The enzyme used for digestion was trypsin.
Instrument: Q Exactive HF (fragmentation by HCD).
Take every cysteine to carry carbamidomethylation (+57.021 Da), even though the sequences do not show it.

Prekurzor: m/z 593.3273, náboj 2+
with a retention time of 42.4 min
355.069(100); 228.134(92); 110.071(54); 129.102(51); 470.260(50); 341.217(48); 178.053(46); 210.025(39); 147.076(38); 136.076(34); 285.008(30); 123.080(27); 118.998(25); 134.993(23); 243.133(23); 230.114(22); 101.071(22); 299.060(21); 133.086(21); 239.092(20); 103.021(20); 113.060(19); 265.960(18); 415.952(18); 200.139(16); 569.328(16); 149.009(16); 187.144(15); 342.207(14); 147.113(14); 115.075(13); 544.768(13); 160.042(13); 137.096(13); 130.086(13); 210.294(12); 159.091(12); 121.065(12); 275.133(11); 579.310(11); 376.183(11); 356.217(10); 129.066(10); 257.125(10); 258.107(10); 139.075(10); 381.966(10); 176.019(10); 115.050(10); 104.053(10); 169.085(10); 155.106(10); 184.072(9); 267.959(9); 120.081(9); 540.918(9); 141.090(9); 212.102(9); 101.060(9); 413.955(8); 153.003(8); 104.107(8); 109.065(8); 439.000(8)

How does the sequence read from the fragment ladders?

Converting the precursor at m/z 593.3273 (2+) to neutral mass gives 1184.640 Da.

y-ion ladder, read starting at the C-terminus, from H2O plus a proton (19.018):
y? 147.076: +128.058 = a gap consistent with Q, or A + G
y? 275.133: +128.057 = Q
y? 376.183: +101.050 = T
Remaining mass between the last y ion and MH+: 809.46 = a gap of unknown composition

Stepping through the b ions from the N-terminus, beginning from a proton (1.007):
b? 115.050: +114.043 = tentatively N, or G + G
b? 228.134: +113.084 = L/I
b? 341.217: +113.083 = L/I
b? 470.260: +129.043 = E
b? 569.328: +99.068 = V

Joining the ladders at b 569.328 and y 376.183: 241.14 = a gap consistent with L/I + Q

These singly charged ions give only part of the sequence: [gap 114.043]LLEV[gap 241.14]TQ[gap 128.058]. Read L as L or I.

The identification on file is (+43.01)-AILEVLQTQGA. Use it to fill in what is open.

114.043 Da is (+43.01)-A, whose residues add up to 114.043.
241.14 Da is LQ, whose residues add up to 241.143.
128.058 Da is GA, whose residues add up to 128.059.
Whole peptide: calculated 1184.640 Da, measured 1184.640.

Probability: 0.90
Peak assignments: 101.071 -> immonium Q | 115.050 -> b1 | 129.066 -> y2-H2O | 147.076 -> y2 | 200.139 -> a2 | 228.134 -> b2 | 257.125 -> y3-H2O | 258.107 -> y3-NH3 | 275.133 -> y3 | 341.217 -> b3 | 356.217 -> internal ILE | 376.183 -> y4 | 470.260 -> b4 | 569.328 -> b5